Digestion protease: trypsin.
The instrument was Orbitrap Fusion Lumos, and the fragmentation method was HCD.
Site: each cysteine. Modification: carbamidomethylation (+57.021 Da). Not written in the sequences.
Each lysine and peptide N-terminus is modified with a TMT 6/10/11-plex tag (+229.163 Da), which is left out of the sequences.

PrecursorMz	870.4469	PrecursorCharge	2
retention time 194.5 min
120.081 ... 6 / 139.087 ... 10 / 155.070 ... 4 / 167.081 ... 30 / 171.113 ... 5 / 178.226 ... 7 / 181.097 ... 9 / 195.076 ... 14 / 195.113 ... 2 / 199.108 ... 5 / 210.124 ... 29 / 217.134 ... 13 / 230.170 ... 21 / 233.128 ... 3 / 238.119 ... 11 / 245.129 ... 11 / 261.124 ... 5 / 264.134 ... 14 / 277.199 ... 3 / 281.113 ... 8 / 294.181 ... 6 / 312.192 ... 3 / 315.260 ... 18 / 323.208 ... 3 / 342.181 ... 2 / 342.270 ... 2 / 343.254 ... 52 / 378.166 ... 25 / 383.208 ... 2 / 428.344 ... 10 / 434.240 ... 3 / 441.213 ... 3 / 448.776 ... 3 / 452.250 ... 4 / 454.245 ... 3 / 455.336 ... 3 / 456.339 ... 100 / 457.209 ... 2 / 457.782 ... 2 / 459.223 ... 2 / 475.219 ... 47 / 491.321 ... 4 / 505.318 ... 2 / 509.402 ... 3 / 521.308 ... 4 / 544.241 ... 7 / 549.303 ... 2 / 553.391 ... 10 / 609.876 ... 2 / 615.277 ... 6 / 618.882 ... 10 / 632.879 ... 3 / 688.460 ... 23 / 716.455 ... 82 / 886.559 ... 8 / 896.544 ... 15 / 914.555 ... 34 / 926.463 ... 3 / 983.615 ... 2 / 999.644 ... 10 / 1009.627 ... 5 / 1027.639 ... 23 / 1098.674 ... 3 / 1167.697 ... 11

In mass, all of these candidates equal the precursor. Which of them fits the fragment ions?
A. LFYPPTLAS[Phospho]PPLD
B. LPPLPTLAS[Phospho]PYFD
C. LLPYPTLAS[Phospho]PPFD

C; LLPYPTLAS[Phospho]PPFD.

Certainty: 0.99
Peak annotations: y2 = 281.113, y3 = 378.166, y4 = 475.219, b1 = 343.254, b2 = 456.339, b3 = 553.391, b4 = 716.455, b6 = 914.555, b7 = 1027.639, b8 = 1098.674, y4-18 = 457.209, y5-98 = 544.241, y6-98 = 615.277, y9-98 = 926.463, b6-18 = 896.544, b7-18 = 1009.627, b9-98 = 1167.697, a1 = 315.260, a2 = 428.344, a4 = 688.460, a6 = 886.559, a7 = 999.644, internal-PT-28 = 171.113, internal-PT-18 = 181.097, internal-PP = 195.113, internal-PT = 199.108, internal-PF-28 = 217.134, internal-PY-28 = 233.128, internal-PF = 245.129, internal-PY = 261.124, internal-PTL-18 = 294.181, internal-PTL = 312.192, internal-PPF = 342.181, internal-PYPT = 459.223, imm F = 120.081, intact tag = 230.170